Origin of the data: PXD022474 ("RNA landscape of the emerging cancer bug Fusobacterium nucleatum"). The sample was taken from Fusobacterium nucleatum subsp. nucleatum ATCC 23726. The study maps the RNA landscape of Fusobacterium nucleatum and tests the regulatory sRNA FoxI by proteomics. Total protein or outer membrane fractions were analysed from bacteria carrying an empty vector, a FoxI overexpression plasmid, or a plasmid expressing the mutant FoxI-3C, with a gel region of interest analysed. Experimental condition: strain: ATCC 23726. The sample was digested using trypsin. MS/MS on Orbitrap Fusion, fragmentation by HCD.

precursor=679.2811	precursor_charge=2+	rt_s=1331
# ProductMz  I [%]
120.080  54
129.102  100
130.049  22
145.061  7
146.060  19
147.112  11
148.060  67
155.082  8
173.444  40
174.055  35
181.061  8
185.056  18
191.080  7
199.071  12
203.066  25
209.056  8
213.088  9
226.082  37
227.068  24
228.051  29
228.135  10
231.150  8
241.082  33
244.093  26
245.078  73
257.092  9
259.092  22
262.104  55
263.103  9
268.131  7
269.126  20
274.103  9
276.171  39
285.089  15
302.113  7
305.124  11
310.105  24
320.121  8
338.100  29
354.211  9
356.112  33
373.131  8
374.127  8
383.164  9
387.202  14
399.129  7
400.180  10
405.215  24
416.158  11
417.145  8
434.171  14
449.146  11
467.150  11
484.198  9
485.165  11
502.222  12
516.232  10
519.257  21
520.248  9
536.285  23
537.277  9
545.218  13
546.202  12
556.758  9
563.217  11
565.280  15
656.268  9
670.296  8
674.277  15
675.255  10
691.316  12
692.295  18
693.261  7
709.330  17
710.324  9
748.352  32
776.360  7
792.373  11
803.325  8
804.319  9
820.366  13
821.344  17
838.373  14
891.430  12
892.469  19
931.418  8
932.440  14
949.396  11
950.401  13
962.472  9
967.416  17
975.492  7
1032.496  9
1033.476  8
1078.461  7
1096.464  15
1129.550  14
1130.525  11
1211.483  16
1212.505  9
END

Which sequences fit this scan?
FKENW[Trp->Kynurenin]EEENE [90%]

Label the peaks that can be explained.
y1 148.06 | y2 262.10 | b2 276.17 | b3 405.22 | b4 519.26 | b5 709.33 | b6 838.37 | b7 967.42 | b8 1096.46 | y1-H2O 130.05 | y2-H2O 244.09 | y2-NH3 245.08 | b3-H2O 387.20 | b5-H2O 691.32 | b6-H2O 820.37 | b6-NH3 821.34 | b7-H2O 949.40 | imm. F 120.08 | b7-H2O M+1 950.40